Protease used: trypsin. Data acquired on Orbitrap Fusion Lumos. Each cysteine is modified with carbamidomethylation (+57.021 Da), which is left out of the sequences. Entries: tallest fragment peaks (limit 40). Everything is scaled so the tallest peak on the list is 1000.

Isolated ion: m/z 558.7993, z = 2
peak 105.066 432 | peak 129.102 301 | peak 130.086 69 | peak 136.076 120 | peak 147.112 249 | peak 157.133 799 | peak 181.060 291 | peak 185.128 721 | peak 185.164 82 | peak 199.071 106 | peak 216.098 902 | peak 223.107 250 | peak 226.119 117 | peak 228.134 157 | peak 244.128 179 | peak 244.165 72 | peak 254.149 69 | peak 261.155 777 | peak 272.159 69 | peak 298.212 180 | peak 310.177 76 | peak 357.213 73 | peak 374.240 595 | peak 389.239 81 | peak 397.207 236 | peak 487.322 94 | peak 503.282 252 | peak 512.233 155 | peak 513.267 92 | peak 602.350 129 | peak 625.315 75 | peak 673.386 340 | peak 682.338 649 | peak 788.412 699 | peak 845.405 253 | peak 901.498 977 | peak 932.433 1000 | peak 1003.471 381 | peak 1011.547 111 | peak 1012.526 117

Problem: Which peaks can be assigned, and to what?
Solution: 147.112: y1; 389.239: y3; 503.282: y4; 602.350: y5; 673.386: y6; 788.412: y7; 901.498: y8; 216.098: b2; 129.102: y1-H2O; 130.086: y1-NH3; 1011.547: y9-H2O; 1012.526: y9-NH3; 199.071: b2-NH3

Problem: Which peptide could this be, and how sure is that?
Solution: {"SQLDAVNLEK": "very strong"}

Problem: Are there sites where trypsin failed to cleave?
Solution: Zero missed sites.

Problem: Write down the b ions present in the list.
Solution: b2.